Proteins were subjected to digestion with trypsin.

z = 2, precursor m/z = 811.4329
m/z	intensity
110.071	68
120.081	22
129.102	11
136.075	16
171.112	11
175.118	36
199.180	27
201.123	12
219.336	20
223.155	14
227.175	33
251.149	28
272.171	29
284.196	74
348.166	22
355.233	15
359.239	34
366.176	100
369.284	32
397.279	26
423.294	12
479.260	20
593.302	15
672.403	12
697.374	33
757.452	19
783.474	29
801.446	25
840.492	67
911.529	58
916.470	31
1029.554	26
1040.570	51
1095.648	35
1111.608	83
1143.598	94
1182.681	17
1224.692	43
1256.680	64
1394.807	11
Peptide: unknown
Precursor neutral mass: 1620.851 Da